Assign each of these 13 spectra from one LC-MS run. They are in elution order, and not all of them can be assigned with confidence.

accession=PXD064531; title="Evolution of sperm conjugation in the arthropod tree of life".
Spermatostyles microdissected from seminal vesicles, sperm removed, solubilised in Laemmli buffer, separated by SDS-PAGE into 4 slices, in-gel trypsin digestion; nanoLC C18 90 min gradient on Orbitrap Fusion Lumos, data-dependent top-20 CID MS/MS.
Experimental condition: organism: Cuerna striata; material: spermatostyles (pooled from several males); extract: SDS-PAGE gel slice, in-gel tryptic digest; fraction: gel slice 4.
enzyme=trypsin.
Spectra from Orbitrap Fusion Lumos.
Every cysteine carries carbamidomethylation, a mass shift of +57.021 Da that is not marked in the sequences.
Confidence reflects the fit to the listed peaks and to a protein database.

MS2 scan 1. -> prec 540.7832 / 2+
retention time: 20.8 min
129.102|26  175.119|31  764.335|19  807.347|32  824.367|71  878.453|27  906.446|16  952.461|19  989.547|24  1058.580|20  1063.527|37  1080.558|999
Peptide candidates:
1. KKPEACAVR and a sodium ion in place of a proton (+21.982 Da), position not fixed by the fragments - low
Precursor neutral mass: 1079.552 Da
Peak labels:
175.12 y1+
824.37 y7+
952.46 y8+
906.45 b8+
807.35 y7-NH3+
878.45 a8+
1080.56 precursor+

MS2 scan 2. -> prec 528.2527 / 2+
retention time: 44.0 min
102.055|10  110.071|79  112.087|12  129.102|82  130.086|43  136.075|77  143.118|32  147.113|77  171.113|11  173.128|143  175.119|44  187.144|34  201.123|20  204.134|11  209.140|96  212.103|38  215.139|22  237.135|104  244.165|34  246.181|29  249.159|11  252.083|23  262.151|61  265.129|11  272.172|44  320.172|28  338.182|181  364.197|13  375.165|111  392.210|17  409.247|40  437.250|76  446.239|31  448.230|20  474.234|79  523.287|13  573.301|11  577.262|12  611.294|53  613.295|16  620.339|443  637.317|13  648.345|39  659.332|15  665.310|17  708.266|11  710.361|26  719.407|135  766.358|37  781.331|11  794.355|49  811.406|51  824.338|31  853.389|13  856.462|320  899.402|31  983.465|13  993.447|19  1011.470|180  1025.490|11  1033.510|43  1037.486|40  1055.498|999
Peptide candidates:
1. TLLEGEESR + a sodium ion in place of a proton (+21.982 Da) (site open) - low
Precursor neutral mass: 1054.491 Da
Peak labels:
175.12 y1+
262.15 y2+
577.26 y5+
215.14 b2+
665.31 b6+
794.36 b7+
824.34 y7-NH3+
187.14 a2+
637.32 a6+
766.36 a7+
1055.50 precursor+
102.06 imm. E
112.09 imm. R-NH3

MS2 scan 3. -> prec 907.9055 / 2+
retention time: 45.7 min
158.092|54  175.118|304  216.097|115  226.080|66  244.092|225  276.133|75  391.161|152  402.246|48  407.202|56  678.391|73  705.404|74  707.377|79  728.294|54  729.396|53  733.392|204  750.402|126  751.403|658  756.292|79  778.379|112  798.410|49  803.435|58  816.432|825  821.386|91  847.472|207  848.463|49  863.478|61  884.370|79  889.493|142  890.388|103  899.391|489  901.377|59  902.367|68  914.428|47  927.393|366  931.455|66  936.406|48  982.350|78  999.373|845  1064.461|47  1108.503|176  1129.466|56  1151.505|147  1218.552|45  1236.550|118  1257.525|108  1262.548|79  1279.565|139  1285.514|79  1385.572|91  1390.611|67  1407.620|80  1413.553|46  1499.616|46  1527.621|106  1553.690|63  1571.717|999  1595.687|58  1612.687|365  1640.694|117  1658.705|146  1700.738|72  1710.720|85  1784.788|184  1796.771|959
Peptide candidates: none found
Precursor neutral mass: 1813.796 Da

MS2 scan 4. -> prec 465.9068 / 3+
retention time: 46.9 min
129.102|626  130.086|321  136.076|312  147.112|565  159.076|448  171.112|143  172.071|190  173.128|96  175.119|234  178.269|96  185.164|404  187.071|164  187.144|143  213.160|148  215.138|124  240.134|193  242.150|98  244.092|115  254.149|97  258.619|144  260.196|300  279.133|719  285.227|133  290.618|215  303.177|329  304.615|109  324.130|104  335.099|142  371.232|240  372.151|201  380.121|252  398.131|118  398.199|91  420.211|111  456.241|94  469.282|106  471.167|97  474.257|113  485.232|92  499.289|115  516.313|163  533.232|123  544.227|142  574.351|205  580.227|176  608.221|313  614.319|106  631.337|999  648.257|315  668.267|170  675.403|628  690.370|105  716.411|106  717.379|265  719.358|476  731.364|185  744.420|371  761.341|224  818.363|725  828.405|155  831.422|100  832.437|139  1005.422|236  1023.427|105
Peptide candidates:
1. M[+15.9949]HADHITGSGLLK - very high
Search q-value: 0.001 | Protein match: Persulfide dioxygenase ETHE1, mitochondrial (g.29162, A0A1B6FJV1) | Precursor neutral mass: 1394.699 Da | Order taken from the database: M1-D4, G8-G10
Peak labels:
147.11 y1+
260.20 y2+
187.14 y3++
574.35 y6+
675.40 y7+
471.17 b4+
608.22 b5+
304.62 b5++
1023.43 b10+
129.10 y1-H2O+
130.09 y1-NH3+
544.23 b5-CH4SO+
1005.42 b10-H2O+
580.23 a5+
324.13 int HAD

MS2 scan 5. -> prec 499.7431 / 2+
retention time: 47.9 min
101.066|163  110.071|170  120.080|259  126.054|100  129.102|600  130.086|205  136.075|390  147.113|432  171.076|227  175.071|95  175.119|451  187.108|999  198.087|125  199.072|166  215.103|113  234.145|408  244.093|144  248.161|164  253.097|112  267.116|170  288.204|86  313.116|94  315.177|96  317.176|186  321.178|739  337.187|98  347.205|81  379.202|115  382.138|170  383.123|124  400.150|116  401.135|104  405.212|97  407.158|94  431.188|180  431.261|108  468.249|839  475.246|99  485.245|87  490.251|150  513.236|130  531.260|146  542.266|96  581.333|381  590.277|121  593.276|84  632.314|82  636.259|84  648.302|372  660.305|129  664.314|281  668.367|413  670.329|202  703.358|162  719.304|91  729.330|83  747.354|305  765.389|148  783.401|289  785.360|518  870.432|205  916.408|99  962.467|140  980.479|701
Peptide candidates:
1. QSN[+0.9840]SLFSSK - very high
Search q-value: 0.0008 | Protein match: Cystatin domain-containing protein (g.30725, A0A1B6GWI6) | Precursor neutral mass: 997.472 Da | Order taken from the database: none
Peak labels:
147.11 y1+
234.15 y2+
321.18 y3+
468.25 y4+
581.33 y5+
668.37 y6+
783.40 y7+
870.43 y8+
129.10 y1-H2O+
130.09 y1-NH3+
765.39 y7-H2O+
198.09 b2-H2O+
199.07 b2-NH3+
313.12 b3-H2O+
400.15 b4-H2O+
401.14 b4-NH3+
513.24 b5-H2O+
660.31 b6-H2O+
120.08 imm. F

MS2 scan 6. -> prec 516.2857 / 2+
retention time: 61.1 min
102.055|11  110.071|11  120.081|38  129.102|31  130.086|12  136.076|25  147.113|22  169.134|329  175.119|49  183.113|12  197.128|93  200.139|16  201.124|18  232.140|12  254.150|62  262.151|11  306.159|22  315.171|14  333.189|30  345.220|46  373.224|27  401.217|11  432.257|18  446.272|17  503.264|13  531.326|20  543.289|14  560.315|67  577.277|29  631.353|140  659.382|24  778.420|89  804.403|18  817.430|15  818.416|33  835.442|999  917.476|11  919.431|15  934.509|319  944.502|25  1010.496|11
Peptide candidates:
1. PVGFANIASR - very high
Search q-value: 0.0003 | Protein match: NADH dehydrogenase [ubiquinone] 1 alpha subcomplex subunit 11 (g.13048, A0A1B6H0T4) | Precursor neutral mass: 1030.557 Da | Order taken from the database: none
Peak labels:
175.12 y1+
262.15 y2+
333.19 y3+
446.27 y4+
560.32 y5+
631.35 y6+
778.42 y7+
835.44 y8+
934.51 y9+
197.13 b2+
254.15 b3+
401.22 b4+
543.29 y5-NH3+
817.43 y8-H2O+
818.42 y8-NH3+
917.48 y9-NH3+
169.13 a2+
373.22 a4+
120.08 imm. F

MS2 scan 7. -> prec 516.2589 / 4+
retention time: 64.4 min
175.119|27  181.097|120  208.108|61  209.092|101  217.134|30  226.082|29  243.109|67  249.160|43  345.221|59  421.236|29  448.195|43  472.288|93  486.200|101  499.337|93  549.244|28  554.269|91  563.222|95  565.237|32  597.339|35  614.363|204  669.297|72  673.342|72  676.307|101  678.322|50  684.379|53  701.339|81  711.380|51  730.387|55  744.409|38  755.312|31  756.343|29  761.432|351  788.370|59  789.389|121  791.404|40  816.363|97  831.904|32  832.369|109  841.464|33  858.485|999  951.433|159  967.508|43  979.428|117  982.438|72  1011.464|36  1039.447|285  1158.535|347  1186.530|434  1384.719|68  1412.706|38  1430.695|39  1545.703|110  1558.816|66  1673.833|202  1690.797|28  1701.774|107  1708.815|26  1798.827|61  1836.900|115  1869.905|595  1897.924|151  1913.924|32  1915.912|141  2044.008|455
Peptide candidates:
1. QPYDNRPEGFPFDRPVK - very high
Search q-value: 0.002 | Precursor neutral mass: 2061.006 Da | Order taken from the database: Q1-P2, N5-F10, R14-V16
Peak labels:
499.34 y4+
614.36 y5+
761.43 y6+
858.49 y7+
1558.82 y13+
1673.83 y14+
1836.90 y15+
1915.91 b16+
597.34 y5-NH3+
744.41 y6-NH3+
841.46 y7-NH3+
421.24 y7-NH3++
208.11 b2-H2O+
209.09 b2-NH3+
486.20 b4-H2O+
756.34 b6-H2O+
982.44 b8-H2O+
1186.53 b10-H2O+
1701.77 b14-H2O+
1798.83 b15-H2O+
549.24 int YDNR

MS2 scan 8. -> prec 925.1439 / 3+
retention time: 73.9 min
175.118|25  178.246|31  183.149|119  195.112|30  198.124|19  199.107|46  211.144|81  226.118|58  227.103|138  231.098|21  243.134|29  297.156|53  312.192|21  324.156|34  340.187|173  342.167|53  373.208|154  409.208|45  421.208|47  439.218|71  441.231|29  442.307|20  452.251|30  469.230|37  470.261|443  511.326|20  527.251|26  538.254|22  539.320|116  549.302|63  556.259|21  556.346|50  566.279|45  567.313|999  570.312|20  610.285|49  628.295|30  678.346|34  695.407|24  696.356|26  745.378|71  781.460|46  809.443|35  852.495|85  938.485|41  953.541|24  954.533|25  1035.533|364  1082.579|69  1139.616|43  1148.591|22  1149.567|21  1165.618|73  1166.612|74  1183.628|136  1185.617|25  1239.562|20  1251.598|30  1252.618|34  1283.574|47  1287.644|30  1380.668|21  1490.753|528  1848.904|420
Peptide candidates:
1. K[+14.0157]VTVNPQATETPLESEPELEPPPEK - moderate
Precursor neutral mass: 2772.410 Da
Peak labels:
373.21 y3+
470.26 y4+
567.31 y5+
696.36 y6+
809.44 y7+
938.49 y8+
1035.53 y9+
1251.60 y11+
1380.67 y12+
442.31 b4+
556.35 b5+
781.46 b7+
852.50 b8+
953.54 b9+
1082.58 b10+
1183.63 b11+
452.25 y4-H2O+
549.30 y5-H2O+
678.35 y6-H2O+
539.32 b5-NH3+
1165.62 b11-H2O+
1166.61 b11-NH3+
183.15 int PL-CO
195.11 int PP
198.12 int PQ-CO
199.11 int TP
211.14 int PL
226.12 int PQ
227.10 int EP
231.10 int TE
243.13 int LE
297.16 int PQA
312.19 int TPL
324.16 int EPP
340.19 int PLE
421.21 int EPPP
441.23 int ETPL
469.23 int EPEL
556.26 int PLESE
566.28 int PELEP
628.30 int PQATET

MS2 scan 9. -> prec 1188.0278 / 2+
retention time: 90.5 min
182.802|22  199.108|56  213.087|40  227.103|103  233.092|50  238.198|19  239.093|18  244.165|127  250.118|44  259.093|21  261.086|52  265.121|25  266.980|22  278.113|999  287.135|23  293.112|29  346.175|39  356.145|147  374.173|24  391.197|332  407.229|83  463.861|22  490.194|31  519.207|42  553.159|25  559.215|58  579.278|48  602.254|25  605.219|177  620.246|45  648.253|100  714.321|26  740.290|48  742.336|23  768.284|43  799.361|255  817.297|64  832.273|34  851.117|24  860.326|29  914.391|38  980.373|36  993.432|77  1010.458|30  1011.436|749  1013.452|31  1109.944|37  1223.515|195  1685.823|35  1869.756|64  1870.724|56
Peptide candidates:
1. YNLLPEEYEPDPN[+0.9840]GYGDYPK selected as M+1 - high
Protein match: NADH dehydrogenase [ubiquinone] 1 beta subcomplex subunit 8, mitochondrial (g.9887, A0A1B6FY37) | Precursor neutral mass: 2374.041 Da (M+1 peak) | Order taken from the database: Y1-N2, L4-E9, P10-D11, G16-D17, P19-K20
Peak labels:
244.17 y2+
407.23 y3+
579.28 y5+
742.34 y6+
799.36 y7+
914.39 y8+
1011.44 y9+
1223.52 y11+
278.11 b2+
391.20 b3+
993.43 y9-H2O+
261.09 b2-NH3+
374.17 b3-NH3+
250.12 a2+
199.11 int PE-CO
213.09 int PD
227.10 int PE
259.09 int EE
293.11 int EY
356.15 int PEE
490.19 int PN[+0.9840]GYG
519.21 int PEEY
605.22 int PN[+0.9840]GYGD
648.25 int PEEYE

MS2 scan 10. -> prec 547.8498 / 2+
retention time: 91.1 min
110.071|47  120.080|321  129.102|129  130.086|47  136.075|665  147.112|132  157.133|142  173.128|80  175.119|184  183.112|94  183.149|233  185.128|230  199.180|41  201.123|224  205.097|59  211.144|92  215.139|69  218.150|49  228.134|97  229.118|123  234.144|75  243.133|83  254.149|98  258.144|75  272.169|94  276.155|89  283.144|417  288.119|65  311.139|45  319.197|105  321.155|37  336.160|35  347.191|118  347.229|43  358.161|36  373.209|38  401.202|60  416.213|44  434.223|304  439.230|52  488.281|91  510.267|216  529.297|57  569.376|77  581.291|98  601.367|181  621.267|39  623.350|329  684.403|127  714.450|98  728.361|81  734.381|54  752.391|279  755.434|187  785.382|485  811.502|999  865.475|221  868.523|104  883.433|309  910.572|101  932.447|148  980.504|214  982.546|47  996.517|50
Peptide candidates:
1. AIVPLLLAER - very high
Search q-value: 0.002 | Protein match: NADH dehydrogenase [ubiquinone] 1 alpha subcomplex subunit 13 (g.11480, A0A1B6GM73) | Precursor neutral mass: 1093.685 Da | Order taken from the database: A1-I2, L7-E9
Peak labels:
175.12 y1+
488.28 y4+
601.37 y5+
714.45 y6+
811.50 y7+
910.57 y8+
185.13 b2+
157.13 a2+

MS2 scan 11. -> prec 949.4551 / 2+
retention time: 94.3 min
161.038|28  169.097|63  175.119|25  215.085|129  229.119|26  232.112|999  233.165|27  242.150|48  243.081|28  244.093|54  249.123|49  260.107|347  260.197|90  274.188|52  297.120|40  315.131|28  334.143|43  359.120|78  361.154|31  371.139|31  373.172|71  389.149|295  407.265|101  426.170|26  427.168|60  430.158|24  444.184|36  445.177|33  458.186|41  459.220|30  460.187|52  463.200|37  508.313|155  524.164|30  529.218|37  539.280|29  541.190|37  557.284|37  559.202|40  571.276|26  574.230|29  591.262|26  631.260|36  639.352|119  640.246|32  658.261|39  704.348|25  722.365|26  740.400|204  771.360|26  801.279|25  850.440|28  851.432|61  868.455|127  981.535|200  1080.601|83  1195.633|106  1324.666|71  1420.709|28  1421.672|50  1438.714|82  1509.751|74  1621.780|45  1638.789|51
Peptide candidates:
1. CVEANEDVLQTMTFIK - very high
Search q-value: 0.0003 | Protein match: Uncharacterized protein (g.10004, A0A1B6F503) | Precursor neutral mass: 1896.896 Da | Order taken from the database: C1-V2, I15-K16
Peak labels:
260.20 y2+
407.27 y3+
508.31 y4+
639.35 y5+
740.40 y6+
868.46 y7+
981.54 y8+
1080.60 y9+
1195.63 y10+
1324.67 y11+
1438.71 y12+
1509.75 y13+
1638.79 y14+
260.11 b2+
389.15 b3+
460.19 b4+
574.23 b5+
850.44 y7-H2O+
851.43 y7-NH3+
1420.71 y12-H2O+
1421.67 y12-NH3+
1621.78 y14-NH3+
371.14 b3-H2O+
801.28 b7-NH3+
232.11 a2+
361.15 a3+
229.12 int VE
242.15 int LQ
244.09 int NE
249.12 int TF
297.12 int EAN-H2O
315.13 int EAN
334.14 int TMT
359.12 int NED
430.16 int ANED
458.19 int NEDV

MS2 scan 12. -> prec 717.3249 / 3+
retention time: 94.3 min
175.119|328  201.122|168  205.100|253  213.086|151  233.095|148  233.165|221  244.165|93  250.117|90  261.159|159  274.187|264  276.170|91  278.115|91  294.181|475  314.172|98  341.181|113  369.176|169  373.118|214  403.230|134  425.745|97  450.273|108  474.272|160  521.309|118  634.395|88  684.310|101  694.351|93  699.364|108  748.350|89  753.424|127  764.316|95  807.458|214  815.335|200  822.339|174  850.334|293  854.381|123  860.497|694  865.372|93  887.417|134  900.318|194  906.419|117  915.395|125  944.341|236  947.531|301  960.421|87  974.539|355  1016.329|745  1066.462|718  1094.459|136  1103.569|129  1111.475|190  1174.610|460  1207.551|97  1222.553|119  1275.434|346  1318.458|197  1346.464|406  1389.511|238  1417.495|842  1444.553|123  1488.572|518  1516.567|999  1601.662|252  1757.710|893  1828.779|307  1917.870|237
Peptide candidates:
1. TMMYQHADMAGAAVIAGVFK + a calcium ion in place of two protons (+37.947 Da) (site open) - high
Precursor neutral mass: 2148.953 Da
Peak labels:
294.18 y2+
450.27 y4+
521.31 y5+
261.16 y5++
634.40 y6+
748.35 y15++
1917.87 y18+
233.10 b2+
1016.33 b8+
1275.43 b11+
1346.46 b12+
1417.50 b13+
1516.57 b14+
815.34 b15++
1757.71 b17+
276.17 y2-H2O+
205.10 a2+
1389.51 a13+
1488.57 a14+

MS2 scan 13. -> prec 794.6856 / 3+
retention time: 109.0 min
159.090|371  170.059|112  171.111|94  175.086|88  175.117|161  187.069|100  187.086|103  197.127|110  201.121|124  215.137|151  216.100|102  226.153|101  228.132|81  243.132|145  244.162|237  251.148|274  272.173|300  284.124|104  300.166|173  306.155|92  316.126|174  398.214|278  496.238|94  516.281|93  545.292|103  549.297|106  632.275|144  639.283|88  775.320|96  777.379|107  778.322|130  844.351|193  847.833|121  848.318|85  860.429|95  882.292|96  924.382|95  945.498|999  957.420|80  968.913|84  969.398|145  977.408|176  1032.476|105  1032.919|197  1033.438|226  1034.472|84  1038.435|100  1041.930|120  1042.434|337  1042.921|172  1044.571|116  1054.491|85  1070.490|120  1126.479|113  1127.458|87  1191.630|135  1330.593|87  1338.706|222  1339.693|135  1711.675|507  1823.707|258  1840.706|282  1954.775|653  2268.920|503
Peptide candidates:
1. IWELEYYNYLLPDCNNPK and a calcium ion in place of two protons (+37.947 Da), position not fixed by the fragments - low
Precursor neutral mass: 2381.035 Da
Peak labels:
244.16 y2+
632.28 y5+
882.29 y7+
1711.68 y13+
1840.71 y14+
977.41 y15++
1041.93 y16++
2268.92 y17+
300.17 b2+
226.15 y2-H2O+
847.83 y13-NH3++
1823.71 y14-NH3+
1032.92 y16-H2O++
272.17 a2+
159.09 imm. W